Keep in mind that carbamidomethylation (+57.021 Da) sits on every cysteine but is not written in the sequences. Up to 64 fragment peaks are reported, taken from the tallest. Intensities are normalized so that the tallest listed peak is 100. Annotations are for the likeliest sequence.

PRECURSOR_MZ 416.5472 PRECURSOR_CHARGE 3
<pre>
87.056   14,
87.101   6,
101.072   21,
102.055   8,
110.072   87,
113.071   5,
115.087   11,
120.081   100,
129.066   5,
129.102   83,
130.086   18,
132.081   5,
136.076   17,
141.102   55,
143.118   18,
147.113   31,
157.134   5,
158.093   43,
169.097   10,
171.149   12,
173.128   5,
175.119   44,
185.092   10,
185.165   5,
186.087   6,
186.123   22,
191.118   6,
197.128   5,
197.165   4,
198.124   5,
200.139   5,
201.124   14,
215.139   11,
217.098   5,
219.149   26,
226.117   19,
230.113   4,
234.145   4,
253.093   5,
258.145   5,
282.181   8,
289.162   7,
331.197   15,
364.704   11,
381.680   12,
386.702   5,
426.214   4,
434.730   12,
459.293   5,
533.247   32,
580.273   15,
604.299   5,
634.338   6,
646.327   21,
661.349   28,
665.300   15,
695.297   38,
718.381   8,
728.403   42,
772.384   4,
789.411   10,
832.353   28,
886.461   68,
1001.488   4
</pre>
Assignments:
m/z 147.113: y1 +K
m/z 234.145: y2 +S
m/z 331.197: y3 +P
m/z 459.293: y4 +K
m/z 661.349: y6 +SD
m/z 789.411: y7 +Q
m/z 886.461: y8 +P
m/z 1001.488: y9 +D
m/z 129.102: y1-H2O
m/z 130.086: y1-NH3
m/z 772.384: y7-NH3
m/z 434.730: y8-H2O 2+
m/z 219.149: a2
m/z 101.072: immonium Q
m/z 120.081: immonium F
Hits:
#1 VFDPQSDKPSK: 0.99
Modified residues: none | Calculated mass: 1246.6194 Da | Bonds covered: 8 of 10 | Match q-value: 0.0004 | Source protein: Actin-related protein 2/3 complex subunit 3 (Arpc3, Q9JM76) | Organism: Mus musculus | Precursor neutral mass: 1246.620 Da | Order taken from the database: V1-F2, S6-D7

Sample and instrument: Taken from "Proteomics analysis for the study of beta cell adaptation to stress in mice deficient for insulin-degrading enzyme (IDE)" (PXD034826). In terms of species, the sample is from Mus musculus. Sample conditions: strain: NOD; material: pancreatic islets. Enzyme used for proteolysis: trypsin. Mass spectrometer used: timsTOF. Peaks come from MaxQuant's processed lists, in which most multiply charged fragments are given as 1+.